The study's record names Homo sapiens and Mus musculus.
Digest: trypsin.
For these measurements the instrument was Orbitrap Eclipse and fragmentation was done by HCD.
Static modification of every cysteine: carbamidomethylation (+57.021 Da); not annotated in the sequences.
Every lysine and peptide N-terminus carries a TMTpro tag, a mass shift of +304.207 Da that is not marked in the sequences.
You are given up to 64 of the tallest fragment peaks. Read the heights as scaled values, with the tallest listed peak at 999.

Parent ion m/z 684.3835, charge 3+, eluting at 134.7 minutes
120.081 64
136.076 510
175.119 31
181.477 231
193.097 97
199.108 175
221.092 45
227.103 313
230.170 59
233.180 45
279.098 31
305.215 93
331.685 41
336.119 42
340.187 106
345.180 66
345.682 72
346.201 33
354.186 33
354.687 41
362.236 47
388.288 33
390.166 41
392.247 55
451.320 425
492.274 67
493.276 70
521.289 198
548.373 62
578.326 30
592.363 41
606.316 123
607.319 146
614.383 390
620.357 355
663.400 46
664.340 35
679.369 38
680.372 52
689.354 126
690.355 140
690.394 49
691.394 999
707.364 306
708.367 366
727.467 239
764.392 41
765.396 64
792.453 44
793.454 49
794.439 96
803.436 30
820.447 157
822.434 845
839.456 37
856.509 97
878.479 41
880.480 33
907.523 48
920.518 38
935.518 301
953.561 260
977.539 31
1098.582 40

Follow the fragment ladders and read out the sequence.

The precursor m/z of 684.3835 at charge 3+ translates to a neutral mass of 2050.129 Da.

y-ion series, C-terminus onward, starting at 19.018 (water plus a proton):
y1 451.320: +432.302 = K(+304.21)
y2 614.383: +163.063 = Y
y3 727.467: +113.084 = L/I
y4 856.509: +129.042 = E
y5 953.561: +97.052 = P
Remaining mass between the last y ion and MH+: 1097.57 = an open gap

Take a proton (1.007) as the start and read the b series from the N-terminus:
b1 392.247: +391.240 = S with the terminal +304.21
b2 521.289: +129.042 = E
b3 620.357: +99.068 = V
b4 691.394: +71.037 = A
b5 822.434: +131.040 = M
b6 935.518: +113.084 = L/I
b7 1098.582: +163.064 = Y

Matched to SEVAMLYPELYK, 2050.131 Da calc. The mass differences alone cannot distinguish L from I.

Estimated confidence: 99%
Interpreted peaks: 451.320 y1, 614.383 y2, 727.467 y3, 856.509 y4, 953.561 y5, 392.247 b1, 521.289 b2, 620.357 b3, 691.394 b4, 822.434 b5, 935.518 b6, 1098.582 b7, 592.363 a3, 663.400 a4, 794.439 a5, 907.523 a6, 199.108 int PE-CO, 227.103 int PE, 340.187 int PEL, 390.166 int YPE, 136.076 imm. Y, 305.215 whole tag